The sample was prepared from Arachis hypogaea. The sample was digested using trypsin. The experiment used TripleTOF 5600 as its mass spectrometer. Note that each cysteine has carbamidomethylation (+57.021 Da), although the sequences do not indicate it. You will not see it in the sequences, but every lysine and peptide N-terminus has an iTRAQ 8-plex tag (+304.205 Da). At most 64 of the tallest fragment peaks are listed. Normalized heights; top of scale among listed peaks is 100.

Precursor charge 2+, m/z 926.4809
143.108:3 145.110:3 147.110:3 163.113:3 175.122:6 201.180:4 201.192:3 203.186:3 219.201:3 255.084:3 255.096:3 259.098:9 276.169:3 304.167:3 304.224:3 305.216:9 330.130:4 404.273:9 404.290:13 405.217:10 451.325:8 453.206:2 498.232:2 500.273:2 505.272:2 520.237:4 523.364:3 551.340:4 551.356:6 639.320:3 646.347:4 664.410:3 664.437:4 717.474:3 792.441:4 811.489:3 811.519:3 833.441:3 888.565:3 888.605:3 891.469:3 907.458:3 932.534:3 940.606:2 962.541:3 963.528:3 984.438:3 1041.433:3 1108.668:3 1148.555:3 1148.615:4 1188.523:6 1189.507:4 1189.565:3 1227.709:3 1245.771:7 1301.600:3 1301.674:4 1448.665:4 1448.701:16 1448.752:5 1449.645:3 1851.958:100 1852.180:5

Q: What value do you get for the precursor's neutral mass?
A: 1850.947 Da = 2 × (m/z − 1.00728).

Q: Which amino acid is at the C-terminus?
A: Arginine, written R.

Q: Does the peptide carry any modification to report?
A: No modifications to list.

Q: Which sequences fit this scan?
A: VFLFGSFTEDETR, 99%

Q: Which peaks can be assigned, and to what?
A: 175.12 y1; 276.17 y2; 305.22 tag ion; 404.27 b1; 405.22 y3; 520.24 y4; 523.36 a2; 551.36 b2; 664.44 b3; 811.49 b4; 984.44 y8; 1041.43 y9; 1188.52 y10; 1301.60 y11; 1448.67 y12; 1851.96 parent